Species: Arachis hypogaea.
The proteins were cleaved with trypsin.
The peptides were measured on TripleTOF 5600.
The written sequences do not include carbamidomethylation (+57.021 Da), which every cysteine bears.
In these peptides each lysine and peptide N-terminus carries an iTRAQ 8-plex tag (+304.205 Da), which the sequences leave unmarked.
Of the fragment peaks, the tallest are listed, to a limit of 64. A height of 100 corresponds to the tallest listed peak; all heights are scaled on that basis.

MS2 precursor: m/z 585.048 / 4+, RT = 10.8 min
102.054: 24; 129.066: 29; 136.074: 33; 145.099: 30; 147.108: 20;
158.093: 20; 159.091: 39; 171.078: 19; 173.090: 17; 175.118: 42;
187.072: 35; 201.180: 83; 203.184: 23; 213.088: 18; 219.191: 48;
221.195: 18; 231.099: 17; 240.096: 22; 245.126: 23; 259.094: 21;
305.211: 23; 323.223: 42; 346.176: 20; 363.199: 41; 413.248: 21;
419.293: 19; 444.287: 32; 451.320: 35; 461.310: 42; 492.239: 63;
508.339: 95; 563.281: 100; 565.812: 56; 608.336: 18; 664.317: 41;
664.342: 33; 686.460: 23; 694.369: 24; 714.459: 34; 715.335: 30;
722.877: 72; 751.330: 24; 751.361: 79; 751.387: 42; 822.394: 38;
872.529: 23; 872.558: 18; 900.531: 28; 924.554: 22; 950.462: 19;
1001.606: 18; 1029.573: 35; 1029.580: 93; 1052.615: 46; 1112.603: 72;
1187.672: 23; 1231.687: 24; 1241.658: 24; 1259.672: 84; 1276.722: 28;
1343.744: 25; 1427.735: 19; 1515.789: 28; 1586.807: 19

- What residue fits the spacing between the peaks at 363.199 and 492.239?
  A gap of 129.040 fits glutamate (E), residue mass 129.043.

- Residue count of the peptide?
  It contains 19 residues.

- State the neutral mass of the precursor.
  2336.163 Da; that is (m/z − 1.00728) times 4.

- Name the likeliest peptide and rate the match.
  RPGVWETEQGAASTAETSR
Assignment confidence: firm

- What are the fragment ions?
  102.054 imm E, 129.066 internal GA, 158.093 y1-NH3+, 159.091 imm W, 175.118 y1+, 213.088 internal ET-H2O, 231.099 internal ET, 245.126 y2-NH3+, 305.211 whole tag, 346.176 y3-NH3+, 363.199 y3+, 461.310 b1+, 492.239 y4+, 563.281 y5+, 565.812 b7++, 664.317 y6+, 686.460 a4+, 694.369 b9++, 714.459 b4+, 722.877 b10++, 751.361 y7+, 822.394 y8+, 900.531 b5+, 950.462 y10+, 1029.580 b6+, 1112.603 b7-H2O+, 1241.658 b8-H2O+, 1259.672 b8+, 1427.735 b10-NH3+, 1515.789 b11+, 1586.807 b12+